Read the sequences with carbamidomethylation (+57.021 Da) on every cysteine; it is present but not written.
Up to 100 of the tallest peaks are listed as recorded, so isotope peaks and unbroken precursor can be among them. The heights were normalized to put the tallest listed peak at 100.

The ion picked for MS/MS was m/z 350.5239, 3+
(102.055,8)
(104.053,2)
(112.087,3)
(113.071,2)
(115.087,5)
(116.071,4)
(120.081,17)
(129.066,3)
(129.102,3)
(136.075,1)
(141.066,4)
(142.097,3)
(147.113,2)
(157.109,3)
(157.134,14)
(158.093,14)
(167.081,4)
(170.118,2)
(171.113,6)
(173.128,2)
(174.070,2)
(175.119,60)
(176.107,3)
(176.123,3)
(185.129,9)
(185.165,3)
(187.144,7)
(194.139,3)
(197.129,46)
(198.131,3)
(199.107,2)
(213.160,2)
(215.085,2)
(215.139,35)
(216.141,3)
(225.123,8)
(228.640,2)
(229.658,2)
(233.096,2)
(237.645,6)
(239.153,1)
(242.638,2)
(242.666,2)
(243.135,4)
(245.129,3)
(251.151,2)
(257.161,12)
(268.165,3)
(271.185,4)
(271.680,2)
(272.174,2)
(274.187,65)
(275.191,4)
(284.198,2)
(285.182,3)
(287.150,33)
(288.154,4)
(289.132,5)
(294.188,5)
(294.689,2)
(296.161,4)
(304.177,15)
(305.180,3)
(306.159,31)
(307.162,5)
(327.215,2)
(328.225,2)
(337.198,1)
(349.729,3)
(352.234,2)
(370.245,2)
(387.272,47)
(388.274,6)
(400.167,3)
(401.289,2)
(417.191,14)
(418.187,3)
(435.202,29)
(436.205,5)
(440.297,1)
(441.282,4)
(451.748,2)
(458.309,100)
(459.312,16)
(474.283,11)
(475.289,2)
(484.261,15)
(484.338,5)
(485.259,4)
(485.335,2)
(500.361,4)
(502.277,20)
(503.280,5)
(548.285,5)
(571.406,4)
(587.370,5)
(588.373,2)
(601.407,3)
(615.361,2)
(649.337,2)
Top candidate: FRPTLEMR
Match confidence: confident
Calculated monoisotopic mass: 1048.5488 Da; Precursor mass error: +1.0 ppm; Share of listed intensity explained: 37%; Cleavages seen: 7 of 7; Source protein: Urocanate hydratase (DPMN_005635, A0A9D4MSN1); Residues: 79-86; Order taken from the database: none
Peak annotations:
175.119 y1
287.150 b2-NH3
306.159 y2
435.202 y3
502.277 b4
120.081 imm(F)
304.177 b2
158.093 y1-NH3
417.191 y3-H2O
474.283 a4
102.055 imm(E)
436.205 y3 M+1
548.285 y4
587.370 a5
503.280 b4 M+1
289.132 y2-NH3
307.162 y2 M+1
288.154 b2-NH3 M+1
112.087 imm(R-NH3)
305.180 b2 M+1
176.123 y1 M+1
157.109 y1-H2O
615.361 b5
475.289 a4 M+1
451.748 y7++
649.337 y5
242.638 b4-H2O++
588.373 a5 M+1
104.053 imm(M)

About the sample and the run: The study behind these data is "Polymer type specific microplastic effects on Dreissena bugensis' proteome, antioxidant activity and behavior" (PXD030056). The sample under study is from Dreissena rostriformis bugensis. Conditions of this sample: material: digestive gland. Digestion of the proteins employed trypsin. Tandem mass spectra were obtained on Q Exactive HF-X.